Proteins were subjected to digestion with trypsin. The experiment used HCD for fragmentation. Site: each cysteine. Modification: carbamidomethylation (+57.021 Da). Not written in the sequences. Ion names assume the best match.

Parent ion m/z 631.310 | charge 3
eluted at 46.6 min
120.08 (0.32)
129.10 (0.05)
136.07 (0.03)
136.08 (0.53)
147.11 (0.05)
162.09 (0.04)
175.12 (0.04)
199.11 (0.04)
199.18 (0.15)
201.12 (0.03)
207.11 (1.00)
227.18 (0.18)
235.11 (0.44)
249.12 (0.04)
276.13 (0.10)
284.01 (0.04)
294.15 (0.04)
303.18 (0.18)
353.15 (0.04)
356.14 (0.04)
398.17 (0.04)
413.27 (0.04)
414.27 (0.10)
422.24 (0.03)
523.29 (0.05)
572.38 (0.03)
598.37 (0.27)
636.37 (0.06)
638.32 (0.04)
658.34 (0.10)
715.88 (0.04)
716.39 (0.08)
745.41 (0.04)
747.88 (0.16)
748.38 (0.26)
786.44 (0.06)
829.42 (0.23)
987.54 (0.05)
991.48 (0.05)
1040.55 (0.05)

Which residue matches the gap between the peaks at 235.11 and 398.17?
The residue mass of tyrosine (Y) is 163.06, which matches the gap of 163.06.

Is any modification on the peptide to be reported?
Yes, the peptide has oxidation on M15.

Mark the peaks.
y1 = 147.11 | y2 = 294.15 | y3 = 422.24 | y4 = 523.29 | y5 = 636.37 | y9 = 1040.55 | y13²⁺ = 747.88 | y14²⁺ = 829.42 | b2 = 235.11 | b3 = 398.17 | y1-H2O = 129.10 | y5-CH4SO = 572.38 | y13-CH4SO²⁺ = 715.88 | a2 = 207.11 | imm(F) = 120.08 | imm(Y) = 136.08 | y13²⁺ iso1 = 748.38

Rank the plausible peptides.
SFYPEEVSSMVLTKM[Oxidation]K, near certain

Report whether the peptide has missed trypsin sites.
1: after K14.

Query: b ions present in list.
b2 and b3.

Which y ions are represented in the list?
y1, y2, y3, y4, y5, y9, y13 and y14.